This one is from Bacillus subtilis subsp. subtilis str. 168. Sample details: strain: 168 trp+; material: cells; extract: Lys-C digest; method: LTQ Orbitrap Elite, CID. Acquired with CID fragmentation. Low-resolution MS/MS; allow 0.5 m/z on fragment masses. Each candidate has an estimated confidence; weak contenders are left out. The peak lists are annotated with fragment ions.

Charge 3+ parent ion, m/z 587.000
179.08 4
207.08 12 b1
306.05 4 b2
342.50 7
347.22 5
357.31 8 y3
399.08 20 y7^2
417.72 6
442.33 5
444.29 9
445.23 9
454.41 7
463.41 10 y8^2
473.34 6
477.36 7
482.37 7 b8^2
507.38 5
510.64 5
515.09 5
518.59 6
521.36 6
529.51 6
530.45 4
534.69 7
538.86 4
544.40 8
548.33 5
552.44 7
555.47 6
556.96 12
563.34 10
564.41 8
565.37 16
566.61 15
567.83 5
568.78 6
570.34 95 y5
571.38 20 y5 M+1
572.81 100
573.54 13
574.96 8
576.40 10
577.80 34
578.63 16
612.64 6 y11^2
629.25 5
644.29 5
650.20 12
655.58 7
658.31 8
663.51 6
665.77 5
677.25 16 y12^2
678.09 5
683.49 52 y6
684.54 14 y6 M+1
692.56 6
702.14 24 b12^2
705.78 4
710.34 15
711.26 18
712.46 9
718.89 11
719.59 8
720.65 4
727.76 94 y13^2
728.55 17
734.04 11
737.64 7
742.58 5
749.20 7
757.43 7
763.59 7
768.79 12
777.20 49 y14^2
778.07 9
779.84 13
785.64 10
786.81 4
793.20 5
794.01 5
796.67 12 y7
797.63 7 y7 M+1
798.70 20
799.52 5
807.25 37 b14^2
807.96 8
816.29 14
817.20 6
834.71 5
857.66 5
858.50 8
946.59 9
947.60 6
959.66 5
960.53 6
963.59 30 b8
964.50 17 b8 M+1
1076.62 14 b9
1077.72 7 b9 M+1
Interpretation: (carb)-YVTERAAELLGRPLK
Confidence: leaning
Precursor neutral mass: 1757.978 Da